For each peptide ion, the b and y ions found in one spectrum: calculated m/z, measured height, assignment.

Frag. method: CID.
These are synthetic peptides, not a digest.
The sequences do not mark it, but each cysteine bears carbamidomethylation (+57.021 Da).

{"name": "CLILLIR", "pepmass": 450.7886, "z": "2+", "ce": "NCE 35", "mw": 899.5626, "peak_list": [[740.539, 2, "y6"], [726.458, 6, "b6"], [627.455, 100, "y5"], [613.374, 9, "b5"], [514.371, 60, "y4"], [500.290, 9, "b4"], [401.287, 23, "y3"], [387.206, 42, "b3"], [314.231, 3, "y5^2+"], [288.203, 17, "y2"], [274.122, 41, "b2"], [175.119, 8, "y1"]]}

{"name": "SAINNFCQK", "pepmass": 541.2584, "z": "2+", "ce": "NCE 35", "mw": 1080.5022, "peak_list": [[994.477, 1, "y8"], [935.404, 6, "b8"], [923.440, 14, "y7"], [810.356, 64, "y6"], [807.345, 2, "b7"], [696.313, 23, "y5"], [647.315, 6, "b6"], [582.270, 21, "y4"], [500.246, 8, "b5"], [497.742, 4, "y8^2+"], [462.224, 100, "y7^2+"], [435.202, 25, "y3"], [405.682, 3, "y6^2+"], [386.203, 5, "b4"], [348.660, 1, "y5^2+"], [275.171, 4, "y2"], [272.160, 11, "b3"], [159.076, 1, "b2"], [147.113, 1, "y1"]]}

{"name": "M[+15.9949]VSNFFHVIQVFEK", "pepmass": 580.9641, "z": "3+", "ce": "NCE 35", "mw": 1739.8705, "peak_list": [[1318.661, 1, "b11"], [1293.699, 1, "y10"], [1219.593, 1, "b10"], [1146.631, 1, "y9"], [1091.534, 1, "b9"], [999.562, 1, "y8"], [978.450, 1, "b8"], [879.382, 1, "b7"], [862.503, 4, "y7"], [797.890, 8, "b13^2+"], [797.425, 8, "y13^2+"], [763.435, 6, "y6"], [747.891, 100, "y12^2+"], [742.323, 1, "b6"], [733.368, 1, "b12^2+"], [704.375, 7, "y11^2+"], [659.834, 1, "b11^2+"], [650.351, 4, "y5"], [647.353, 5, "y10^2+"], [610.300, 2, "b10^2+"], [595.254, 1, "b5"], [573.819, 4, "y9^2+"], [546.271, 1, "b9^2+"], [522.292, 3, "y4"], [500.285, 4, "y8^2+"], [489.729, 2, "b8^2+"], [448.186, 1, "b4"], [440.195, 4, "b7^2+"], [431.755, 1, "y7^2+"], [423.224, 2, "y3"], [382.221, 1, "y6^2+"], [334.143, 1, "b3"], [325.679, 1, "y5^2+"], [276.155, 1, "y2"], [261.650, 1, "y4^2+"], [247.111, 5, "b2"], [212.116, 1, "y3^2+"]]}

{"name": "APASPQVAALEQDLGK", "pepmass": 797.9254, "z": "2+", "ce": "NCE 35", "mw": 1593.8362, "peak_list": [[1523.806, 1, "y15"], [1448.738, 2, "b15"], [1426.754, 11, "y14"], [1391.717, 8, "b14"], [1355.717, 15, "y13"], [1278.632, 11, "b13"], [1268.684, 100, "y12"], [1171.632, 7, "y11"], [1163.605, 4, "b12"], [1043.573, 22, "y10"], [1035.547, 9, "b11"], [944.505, 56, "y9"], [906.504, 10, "b10"], [873.468, 36, "y8"], [802.430, 9, "y7"], [793.420, 1, "b9"], [762.407, 28, "y15^2+"], [722.383, 12, "b8"], [713.880, 2, "y14^2+"], [689.346, 22, "y6"], [678.362, 13, "y13^2+"], [651.346, 17, "b7"], [634.846, 35, "y12^2+"], [586.320, 1, "y11^2+"], [560.304, 10, "y5"], [552.278, 5, "b6"], [522.290, 1, "y10^2+"], [437.237, 1, "y8^2+"], [432.245, 5, "y4"], [424.219, 1, "b5"], [327.166, 12, "b4"], [317.218, 7, "y3"], [240.134, 2, "b3"]]}

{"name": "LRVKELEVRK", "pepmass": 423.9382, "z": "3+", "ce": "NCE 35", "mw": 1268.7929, "peak_list": [[1000.615, 1, "y8"], [967.594, 1, "b8"], [901.547, 1, "y7"], [868.525, 9, "b7"], [773.452, 11, "y6"], [739.482, 4, "b6"], [644.409, 48, "y5"], [626.398, 61, "b5"], [578.862, 3, "y9^2+"], [562.351, 33, "b9^2+"], [531.325, 100, "y4"], [500.811, 17, "y8^2+"], [497.356, 90, "b4"], [484.300, 7, "b8^2+"], [451.277, 4, "y7^2+"], [434.766, 10, "b7^2+"], [402.282, 100, "y3"], [387.229, 29, "y6^2+"], [370.245, 52, "b6^2+"], [369.261, 26, "b3"], [322.708, 80, "y5^2+"], [313.703, 76, "b5^2+"], [303.214, 10, "y2"], [270.192, 30, "b2"], [266.166, 4, "y4^2+"], [249.182, 11, "b4^2+"], [201.645, 4, "y3^2+"], [185.134, 2, "b3^2+"], [152.111, 2, "y2^2+"], [147.113, 7, "y1"]]}